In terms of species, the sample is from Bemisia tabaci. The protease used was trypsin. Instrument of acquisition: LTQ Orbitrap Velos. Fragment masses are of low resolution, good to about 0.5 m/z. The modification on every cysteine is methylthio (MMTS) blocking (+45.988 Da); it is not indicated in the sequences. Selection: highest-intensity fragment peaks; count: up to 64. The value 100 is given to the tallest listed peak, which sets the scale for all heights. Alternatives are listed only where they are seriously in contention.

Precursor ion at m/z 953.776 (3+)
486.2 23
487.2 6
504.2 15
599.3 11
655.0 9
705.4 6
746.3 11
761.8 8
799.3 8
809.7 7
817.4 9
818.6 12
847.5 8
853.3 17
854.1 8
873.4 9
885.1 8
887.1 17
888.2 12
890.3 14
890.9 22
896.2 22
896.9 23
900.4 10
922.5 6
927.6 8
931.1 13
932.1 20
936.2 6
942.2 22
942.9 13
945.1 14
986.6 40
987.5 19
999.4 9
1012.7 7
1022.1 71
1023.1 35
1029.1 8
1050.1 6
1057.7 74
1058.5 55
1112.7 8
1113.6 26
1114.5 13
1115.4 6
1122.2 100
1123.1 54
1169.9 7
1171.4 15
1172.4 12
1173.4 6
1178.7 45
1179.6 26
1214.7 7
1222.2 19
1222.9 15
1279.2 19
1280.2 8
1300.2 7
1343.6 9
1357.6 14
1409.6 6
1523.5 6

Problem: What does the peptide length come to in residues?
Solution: Peptide length = 26 residues.

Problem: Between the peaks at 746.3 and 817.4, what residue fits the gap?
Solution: The gap amounts to 71.1; the matching residue is alanine (A) at residue mass 71.0.

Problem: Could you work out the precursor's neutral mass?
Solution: It comes to 2858.306 Da, via (m/z − 1.00728) × 3.

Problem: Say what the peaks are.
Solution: 900.4 = y8+; 999.4 = y9+ +V; 1171.4 = y11+ +GD; 655.0 = y12++ +H; 1409.6 = y13+ +T; 761.8 = y14++ +L; 818.6 = y15++ +I; 887.1 = y16++ +H; 986.6 = y18++ +AQ; 1022.1 = y19++ +A; 1057.7 = y20++ +A; 1122.2 = y21++ +E; 1178.7 = y22++ +L; 1222.2 = y23++ +S; 1279.2 = y24++ +N; 853.3 = y24+++; 1343.6 = y25++ +E; 896.2 = y25+++; 504.2 = b4+; 746.3 = b6+ +LE; 817.4 = b7+ +A; 873.4 = b16++; 931.1 = b17++ +D; 486.2 = b4-H2O+; 599.3 = b5-H2O+; 1172.4 = y11+ iso1

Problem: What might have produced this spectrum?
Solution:
  [+42.0106]-MENSLEAAAQHILTHGDVTGCLFADK (0.99)

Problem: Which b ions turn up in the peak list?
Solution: b4, b6, b7, b16 and b17.

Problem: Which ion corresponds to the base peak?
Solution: m/z: 1122.2 | Ion: y21++ | Description: the last 21 residues (EAAAQHILTHGDVTGCLFADK), charge 2+

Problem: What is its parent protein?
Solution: Late endosomal/lysosomal adaptor and MAPK and MTOR activator 5 (BEMITA_LOCUS8529, A0A9P0F2Y4), residues 1 to 26.

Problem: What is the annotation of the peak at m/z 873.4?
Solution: m/z 873.4 is b16++: the first 16 residues (MENSLEAAAQHILTHG), charge 2+.